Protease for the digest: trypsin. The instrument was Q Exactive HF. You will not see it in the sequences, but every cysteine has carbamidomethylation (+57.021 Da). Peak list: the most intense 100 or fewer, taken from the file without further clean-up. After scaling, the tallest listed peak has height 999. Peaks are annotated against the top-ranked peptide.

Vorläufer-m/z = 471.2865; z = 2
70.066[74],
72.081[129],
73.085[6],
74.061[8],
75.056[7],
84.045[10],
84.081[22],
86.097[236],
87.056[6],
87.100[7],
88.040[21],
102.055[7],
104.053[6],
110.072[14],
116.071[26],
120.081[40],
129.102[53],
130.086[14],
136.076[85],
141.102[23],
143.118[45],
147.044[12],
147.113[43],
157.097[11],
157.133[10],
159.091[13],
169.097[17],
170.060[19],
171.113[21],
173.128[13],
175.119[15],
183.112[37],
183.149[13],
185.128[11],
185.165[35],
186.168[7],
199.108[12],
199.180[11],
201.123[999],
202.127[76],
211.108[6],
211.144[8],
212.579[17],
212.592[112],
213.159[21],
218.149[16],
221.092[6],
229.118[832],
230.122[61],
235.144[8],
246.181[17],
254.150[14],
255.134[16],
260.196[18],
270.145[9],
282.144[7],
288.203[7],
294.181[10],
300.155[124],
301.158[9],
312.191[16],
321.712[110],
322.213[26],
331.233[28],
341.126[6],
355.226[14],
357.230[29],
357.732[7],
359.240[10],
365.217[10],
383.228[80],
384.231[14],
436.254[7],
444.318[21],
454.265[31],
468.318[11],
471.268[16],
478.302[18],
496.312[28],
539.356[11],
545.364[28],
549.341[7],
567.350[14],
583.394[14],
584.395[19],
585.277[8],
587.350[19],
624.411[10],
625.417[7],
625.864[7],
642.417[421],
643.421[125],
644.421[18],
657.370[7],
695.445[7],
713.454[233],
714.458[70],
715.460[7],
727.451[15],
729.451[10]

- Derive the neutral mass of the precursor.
  940.558 Da = 2 × (m/z − 1.00728).

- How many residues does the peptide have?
  Length: 9 residues.

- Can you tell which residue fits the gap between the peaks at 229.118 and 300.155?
  Peak-to-peak difference 71.037; matches alanine (A), residue mass 71.037.

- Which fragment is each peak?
  y1 +K: 147.113
y2 +L: 260.196
y3 +A: 331.233
y4 +L: 444.318
y5 +T: 545.364
y6 +P: 642.417
y6^2: 321.712
y7 +A: 713.454
y7^2: 357.230
b2 +DL: 229.118
b3 +A: 300.155
y1-H2O: 129.102
y1-NH3: 130.086
y6-H2O: 624.411
y7-H2O: 695.445
b2-H2O: 211.108
b3-H2O: 282.144
a1: 88.040
a2: 201.123
internal-AP-CO: 141.102
internal-LA-CO: 157.133
internal-AP: 169.097
internal-PT-CO: 171.113
internal-LA: 185.128
internal-PT: 199.108
internal-APT: 270.145
internal-PTL-H2O: 294.181
internal-PTL: 312.191
internal-LAPT: 383.228
internal-PTLAL: 496.312
immonium P: 70.066
immonium T: 74.061
immonium K-NH3: 84.081
immonium L/I: 86.097
immonium L/I+i: 87.100
a2+i: 202.127
b2+i: 230.122
b3+i: 301.158
y6^2+i: 322.213
y7^2+i: 357.732
internal-LAPT+i: 384.231
y6-H2O+i: 625.417
y6+i: 643.421
y6+2i: 644.421
y7+i: 714.458
y7+2i: 715.460

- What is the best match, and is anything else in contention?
    DLAPTLALK, probability 0.99

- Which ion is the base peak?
  The signal at m/z 201.123 corresponds to a2, namely the first 2 residues (DL), charge 1+, minus CO.

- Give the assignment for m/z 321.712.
  m/z 321.712 is y6^2: the last 6 residues (PTLALK), charge 2+.

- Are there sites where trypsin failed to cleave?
  Zero.

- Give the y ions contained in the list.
  y1, y2, y3, y4, y5, y6 and y7.